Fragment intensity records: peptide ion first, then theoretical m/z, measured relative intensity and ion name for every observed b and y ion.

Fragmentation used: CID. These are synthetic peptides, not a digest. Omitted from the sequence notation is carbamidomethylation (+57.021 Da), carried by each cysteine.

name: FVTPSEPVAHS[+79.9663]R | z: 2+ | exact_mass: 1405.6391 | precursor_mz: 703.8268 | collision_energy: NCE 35
# m/z (Th)|int|label
247.144|80|b2
342.117|50|y2
348.192|190|b3
373.671|30|y6(2+)
438.192|30|y7(2+)
445.245|90|b4
479.176|30|y3
481.708|959|y8(2+)
530.235|809|y9(2+)
532.277|999|b5
533.272|30|b10(2+)
550.213|80|y4
580.758|609|y10(2+)
630.293|70|y11(2+)
649.282|140|y5
661.319|210|b6
746.335|260|y6
857.440|60|b8
928.477|20|b9
962.409|130|y8
1059.462|370|y9
1065.536|50|b10
1160.510|50|y10
1232.535|10|b11
//

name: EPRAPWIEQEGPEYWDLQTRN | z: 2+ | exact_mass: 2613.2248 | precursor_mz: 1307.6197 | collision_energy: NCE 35
# m/z (Th)|int|label
631.352|999|y5
850.457|200|b7
979.500|200|b8
1095.522|300|y8
1107.558|300|b9
1194.572|999|y19(2+)
1236.601|400|b10
1378.639|599|y11
1519.718|100|b13
1635.740|200|y13
1983.887|300|b16
//

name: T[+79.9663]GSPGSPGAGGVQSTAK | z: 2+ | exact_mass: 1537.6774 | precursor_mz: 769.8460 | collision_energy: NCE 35
# m/z (Th)|int|label
326.075|20|b3
406.230|10|y4
534.288|20|y5
567.181|40|b6
607.312|999|y14(2+)
650.828|20|y15(2+)
690.378|20|y7
721.255|679|b8
747.400|30|y8
972.511|180|y11
1213.617|50|y14
//

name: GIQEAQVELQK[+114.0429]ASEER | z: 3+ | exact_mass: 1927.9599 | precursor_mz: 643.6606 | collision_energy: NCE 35
# m/z (Th)|int|label
299.171|91|b3
304.162|30|y2
417.209|91|y6(2+)
428.214|61|b4
433.204|30|y3
481.239|76|y7(2+)
499.251|61|b5
520.236|136|y4
537.781|166|y8(2+)
591.273|106|y5
602.302|197|y9(2+)
627.310|61|b6
651.836|76|y10(2+)
669.854|76|b11(2+)
705.373|45|b12(2+)
715.865|257|y11(2+)
726.378|61|b7
748.889|15|b13(2+)
751.384|242|y12(2+)
813.410|30|b14(2+)
815.905|545|y13(2+)
833.411|30|y6
855.421|76|b8
879.934|999|y14(2+)
968.505|30|b9
1096.563|30|b10
//

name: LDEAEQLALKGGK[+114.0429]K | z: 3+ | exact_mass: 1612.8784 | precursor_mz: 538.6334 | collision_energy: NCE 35
# m/z (Th)|int|label
229.118|200|b2
316.198|50|y5(2+)
358.161|60|b3
372.740|60|y6(2+)
408.259|50|y7(2+)
429.198|50|b4
446.272|20|y3
464.801|60|y8(2+)
503.294|70|y4
528.830|200|y9(2+)
558.241|10|b5
584.814|40|b11(2+)
593.351|360|y10(2+)
628.870|370|y11(2+)
631.389|10|y5
686.299|30|b6
693.391|999|y12(2+)
750.904|440|y13(2+)
870.420|20|b8
983.504|20|b9
//

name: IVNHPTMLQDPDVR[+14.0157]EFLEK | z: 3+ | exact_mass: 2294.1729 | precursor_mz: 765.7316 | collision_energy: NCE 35
# m/z (Th)|int|label
276.155|30|y2
327.203|20|b3
389.239|20|y3
397.205|10|b7(2+)
464.262|70|b4
467.771|519|y7(2+)
525.285|30|y8(2+)
536.308|60|y4
561.314|40|b5
573.811|999|y9(2+)
623.816|20|b11(2+)
631.325|40|y10(2+)
662.362|30|b6
665.350|30|y5
681.330|20|b12(2+)
695.354|240|y11(2+)
751.896|110|y12(2+)
793.403|30|b7
815.922|20|b14(2+)
817.416|30|y13(2+)
835.467|20|y6
867.940|50|y14(2+)
880.443|50|b15(2+)
906.487|40|b8
916.467|919|y15(2+)
934.536|60|y7
953.978|30|b16(2+)
984.996|150|y16(2+)
1010.520|60|b17(2+)
1034.545|30|b9
1042.017|180|y17(2+)
1049.563|20|y8
1075.041|200|b18(2+)
1146.615|100|y9
1149.572|559|b10
1261.642|20|y10
1361.652|120|b12
//

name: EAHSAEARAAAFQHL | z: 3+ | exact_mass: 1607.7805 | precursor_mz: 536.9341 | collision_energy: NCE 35
# m/z (Th)|int|label
269.161|214|y2
338.146|71|b3
379.203|48|y7(2+)
397.219|24|y3
425.178|71|b4
426.702|95|b8(2+)
457.254|48|y8(2+)
462.220|71|b9(2+)
492.772|999|y9(2+)
496.215|24|b5
497.739|95|b10(2+)
544.288|48|y4
557.294|119|y10(2+)
592.812|285|y11(2+)
606.791|642|b12(2+)
615.325|119|y5
625.258|262|b6
636.328|642|y12(2+)
670.821|214|b13(2+)
686.362|71|y6
696.295|24|b7
704.858|214|y13(2+)
739.350|167|b14(2+)
740.376|48|y14(2+)
757.399|48|y7
//

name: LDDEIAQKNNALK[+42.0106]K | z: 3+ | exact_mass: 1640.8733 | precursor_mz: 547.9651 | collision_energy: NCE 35
# m/z (Th)|int|label
229.118|100|b2
317.218|20|y2
344.145|40|b3
429.264|70|y7(2+)
430.302|170|y3
473.188|80|b4
493.293|70|y8(2+)
501.340|120|y4
514.256|50|b9(2+)
528.812|460|y9(2+)
571.278|100|b10(2+)
585.354|200|y10(2+)
586.272|90|b5
606.796|130|b11(2+)
615.382|60|y5
649.875|140|y11(2+)
657.309|30|b6
707.388|999|y12(2+)
729.425|40|y6
748.391|30|b13(2+)
764.902|519|y13(2+)
785.368|30|b7
913.463|10|b8
//

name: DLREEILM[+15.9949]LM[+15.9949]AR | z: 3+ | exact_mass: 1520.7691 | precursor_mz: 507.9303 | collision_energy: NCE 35
# m/z (Th)|int|label
175.119|60|y1
229.118|50|b2
246.156|130|y2
253.641|60|y4(2+)
322.156|30|b5(2+)
327.159|280|y5(2+)
378.698|150|b6(2+)
383.701|819|y6(2+)
385.219|80|b3
393.191|370|y3
435.240|350|b7(2+)
440.243|120|y7(2+)
514.262|20|b4
565.300|190|b9(2+)
638.817|140|b10(2+)
643.305|200|b5
647.336|170|y10(2+)
653.311|999|y5
674.336|110|b11(2+)
756.389|779|b6
766.395|290|y6
869.473|180|b7
1016.508|70|b8
//

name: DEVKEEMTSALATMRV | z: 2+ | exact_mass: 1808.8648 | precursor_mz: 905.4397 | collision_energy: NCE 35
# m/z (Th)|int|label
344.145|67|b3
405.228|111|y3
472.240|111|b4
475.260|67|y9(2+)
481.710|67|b8(2+)
506.276|311|y4
525.226|89|b9(2+)
540.781|44|y10(2+)
560.745|67|b10(2+)
577.313|511|y5
601.283|222|b5
605.302|67|y11(2+)
617.287|22|b11(2+)
652.806|67|b12(2+)
690.397|377|y6
703.329|44|b13(2+)
730.325|244|b6
733.871|666|y13(2+)
761.434|377|y7
768.850|111|b14(2+)
783.405|577|y14(2+)
846.900|999|b15(2+)
847.926|644|y15(2+)
848.466|488|y8
861.366|422|b7
949.514|400|y9
962.414|89|b8
1049.446|67|b9
1080.554|511|y10
1120.483|67|b10
1209.597|644|y11
1233.567|133|b11
1304.604|222|b12
1338.639|666|y12
1405.651|67|b13
1466.734|89|y13
1536.692|22|b14
//

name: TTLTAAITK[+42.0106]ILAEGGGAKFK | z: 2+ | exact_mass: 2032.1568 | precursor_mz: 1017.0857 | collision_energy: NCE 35
# m/z (Th)|int|label
294.181|20|y2
417.234|60|b4
422.276|90|y3
488.271|70|b5
489.274|30|y10(2+)
493.313|40|y4
528.819|60|b10(2+)
545.816|40|y11(2+)
550.335|120|y5
559.309|90|b6
585.361|30|b11(2+)
607.356|80|y6
620.879|20|b12(2+)
664.378|500|y7
672.393|100|b7
681.393|10|y13(2+)
685.401|60|b13(2+)
713.911|60|b14(2+)
742.422|30|b15(2+)
770.933|50|b16(2+)
773.440|140|b8
793.420|350|y8
806.451|70|b17(2+)
808.972|150|y16(2+)
859.496|290|y17(2+)
864.457|869|y9
870.499|160|b18(2+)
916.038|270|y18(2+)
943.546|200|b9
944.033|130|b19(2+)
966.562|70|y19(2+)
977.541|659|y10
1056.630|200|b10
1090.625|639|y11
1169.714|80|b11
1240.751|80|b12
1260.731|470|y12
1361.779|999|y13
1369.794|190|b13
1426.815|50|b14
1474.863|549|y14
1483.837|40|b15
1540.858|30|b16
1545.900|330|y15
1611.895|50|b17
1616.937|170|y16
1717.985|60|y17
1739.990|20|b18
1831.069|30|y18
1887.059|70|b19
//

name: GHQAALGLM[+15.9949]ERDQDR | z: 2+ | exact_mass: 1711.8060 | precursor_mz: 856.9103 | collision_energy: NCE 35
# m/z (Th)|int|label
290.146|42|y2
323.146|62|b3
394.183|62|b4
418.204|833|y3
448.226|42|b9(2+)
465.220|104|b5
483.209|62|y7(2+)
512.748|42|b10(2+)
533.231|187|y4
539.751|62|y8(2+)
568.262|21|y9(2+)
578.305|208|b6
635.326|104|b7
648.312|21|b12(2+)
660.322|62|y11(2+)
689.333|187|y5
695.841|125|y12(2+)
712.341|62|b13(2+)
748.410|187|b8
759.870|125|y13(2+)
769.854|270|b14(2+)
818.375|208|y6
828.400|208|y14(2+)
895.445|83|b9
965.411|21|y7
1024.488|270|b10
1078.495|104|y8
1135.516|62|y9
1180.589|62|b11
1295.616|958|b12
1538.702|999|b14
//

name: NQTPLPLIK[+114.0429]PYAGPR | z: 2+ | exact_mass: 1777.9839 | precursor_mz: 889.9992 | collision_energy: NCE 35
# m/z (Th)|int|label
272.172|30|y2
329.193|100|y3
344.156|90|b3
400.230|20|y4
441.209|30|b4
451.746|80|y7(2+)
508.288|90|y8(2+)
554.293|150|b5
560.330|30|b9(2+)
563.294|40|y5
564.830|30|y9(2+)
613.356|629|y10(2+)
651.346|40|b6
660.346|999|y6
669.898|40|y11(2+)
690.388|40|b11(2+)
718.425|749|y12(2+)
725.906|70|b12(2+)
754.417|460|b13(2+)
764.430|90|b7
768.948|659|y13(2+)
802.943|100|b14(2+)
832.978|290|y14(2+)
877.514|170|b8
902.484|500|y7
1015.568|280|y8
1119.652|370|b9
1128.652|40|y9
1225.705|979|y10
1338.789|70|y11
1379.768|60|b11
1435.842|729|y12
1450.805|60|b12
1536.890|360|y13
//